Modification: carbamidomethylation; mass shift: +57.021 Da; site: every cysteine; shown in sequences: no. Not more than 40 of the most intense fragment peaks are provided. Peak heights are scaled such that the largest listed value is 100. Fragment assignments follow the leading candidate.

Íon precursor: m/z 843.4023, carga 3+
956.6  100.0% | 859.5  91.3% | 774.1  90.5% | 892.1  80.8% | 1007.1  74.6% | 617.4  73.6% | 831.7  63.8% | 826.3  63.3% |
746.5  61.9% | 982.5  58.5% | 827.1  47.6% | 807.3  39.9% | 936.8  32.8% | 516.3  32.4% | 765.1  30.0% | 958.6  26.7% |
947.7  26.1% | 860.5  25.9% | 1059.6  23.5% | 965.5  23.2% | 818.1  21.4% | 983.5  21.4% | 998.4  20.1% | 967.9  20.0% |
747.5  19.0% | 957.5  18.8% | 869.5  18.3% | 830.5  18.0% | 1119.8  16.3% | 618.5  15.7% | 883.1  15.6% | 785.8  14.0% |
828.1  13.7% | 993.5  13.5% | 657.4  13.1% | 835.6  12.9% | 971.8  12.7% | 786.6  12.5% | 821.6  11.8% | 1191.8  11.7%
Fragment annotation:
ion	m/z
y5	516.3
y6	617.4
y6 isotope	618.5
b5	657.4
y7	746.5
y7 isotope	747.5
y14^2+	774.1
b13^2+	785.8
y15-H2O^2+	821.6
y15^2+	830.5
b14^2+	835.6
y8	859.5
y8 isotope	860.5
b7	869.5
b15-H2O^2+	883.1
b15^2+	892.1
y17^2+	936.8
b16^2+	956.6
y9	958.6
b8-NH3	965.5
b8	982.5
b8 isotope	983.5
y18^2+	993.5
b17^2+	1007.1
y10	1059.6
b19^2+	1119.8
b21^2+ or y21-H2O^2+	1191.8
Interpretation: QREENPDLPETCTVLETPQGSK [high, 99%]
Modified residues: only the fixed ones
Chemical formula: C104H170N30O41S
Theoretical neutral mass: 2527.1860 Da
Error: -0.4 ppm
Matched intensity: 72%
Bonds covered: 11 of 21
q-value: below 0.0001

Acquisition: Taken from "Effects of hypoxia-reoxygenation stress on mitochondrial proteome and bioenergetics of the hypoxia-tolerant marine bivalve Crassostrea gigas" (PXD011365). The sample was prepared from Magallana gigas. Recorded for this sample: material: gill mitochondria; extract: phosphoprotein-enriched mitochondrial proteins. Digestion enzyme: trypsin. MS2 resolution: low (0.5 m/z tolerance).